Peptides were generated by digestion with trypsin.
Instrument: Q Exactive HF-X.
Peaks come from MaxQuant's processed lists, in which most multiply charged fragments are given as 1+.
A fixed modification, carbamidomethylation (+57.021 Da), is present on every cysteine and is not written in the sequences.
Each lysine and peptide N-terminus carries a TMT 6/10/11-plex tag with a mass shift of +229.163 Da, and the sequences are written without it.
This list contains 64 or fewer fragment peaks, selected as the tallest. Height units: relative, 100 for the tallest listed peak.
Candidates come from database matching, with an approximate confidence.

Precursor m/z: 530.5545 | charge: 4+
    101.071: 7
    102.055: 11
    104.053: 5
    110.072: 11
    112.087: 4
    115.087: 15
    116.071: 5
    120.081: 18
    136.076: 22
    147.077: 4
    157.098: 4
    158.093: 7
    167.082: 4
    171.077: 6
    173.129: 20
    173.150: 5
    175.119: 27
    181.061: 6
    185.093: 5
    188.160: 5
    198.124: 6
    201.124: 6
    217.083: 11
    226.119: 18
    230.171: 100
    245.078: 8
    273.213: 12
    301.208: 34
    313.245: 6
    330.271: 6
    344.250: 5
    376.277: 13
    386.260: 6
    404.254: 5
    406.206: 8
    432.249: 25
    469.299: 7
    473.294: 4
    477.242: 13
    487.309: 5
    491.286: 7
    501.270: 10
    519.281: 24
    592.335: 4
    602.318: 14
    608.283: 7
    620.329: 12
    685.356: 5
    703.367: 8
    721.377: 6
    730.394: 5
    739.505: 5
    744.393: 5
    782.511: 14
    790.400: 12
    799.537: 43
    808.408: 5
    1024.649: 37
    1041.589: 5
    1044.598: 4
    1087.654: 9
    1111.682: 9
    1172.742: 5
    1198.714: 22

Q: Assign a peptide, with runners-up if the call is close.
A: AMSTTSISSPQPGKLR
Estimated probability: 0.99
Also possible: none in contention

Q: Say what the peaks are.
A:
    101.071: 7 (immonium Q)
    102.055: 11 (unknown)
    104.053: 5 (immonium M)
    110.072: 11 (unknown)
    112.087: 4 (immonium R-17)
    115.087: 15 (unknown)
    116.071: 5 (unknown)
    120.081: 18 (unknown)
    136.076: 22 (unknown)
    147.077: 4 (unknown)
    157.098: 4 (int(SP-28))
    158.093: 7 (y1-17)
    167.082: 4 (int(SP-18))
    171.077: 6 (unknown)
    173.129: 20 (int(SI-28))
    173.150: 5 (unknown)
    175.119: 27 (y1)
    181.061: 6 (unknown)
    185.093: 5 (int(SP))
    188.160: 5 (unknown)
    198.124: 6 (int(PQ-28))
    201.124: 6 (int(SI))
    217.083: 11 (unknown)
    226.119: 18 (int(PQ))
    230.171: 100 (cleaved tag)
    245.078: 8 (unknown)
    273.213: 12 (a1)
    301.208: 34 (b1)
    313.245: 6 (unknown)
    330.271: 6 (unknown)
    344.250: 5 (unknown)
    376.277: 13 (unknown)
    386.260: 6 (unknown)
    404.254: 5 (a2)
    406.206: 8 (unknown)
    432.249: 25 (b2)
    469.299: 7 (unknown)
    473.294: 4 (unknown)
    477.242: 13 (unknown)
    487.309: 5 (unknown)
    491.286: 7 (a3)
    501.270: 10 (b3-18)
    519.281: 24 (b3)
    592.335: 4 (a4)
    602.318: 14 (b4-18)
    608.283: 7 (unknown)
    620.329: 12 (b4)
    685.356: 5 (unknown)
    703.367: 8 (b5-18)
    721.377: 6 (b5)
    730.394: 5 (unknown)
    739.505: 5 (unknown)
    744.393: 5 (unknown)
    782.511: 14 (y5-17)
    790.400: 12 (b6-18)
    799.537: 43 (y5)
    808.408: 5 (b6)
    1024.649: 37 (y7)
    1041.589: 5 (unknown)
    1044.598: 4 (unknown)
    1087.654: 9 (unknown)
    1111.682: 9 (y8)
    1172.742: 5 (unknown)
    1198.714: 22 (y9)

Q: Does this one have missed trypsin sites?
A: Yes, 1; the enzyme did not cut after K14.

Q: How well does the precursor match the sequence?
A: Calculated m/z: 530.5541; error: +0.8 ppm.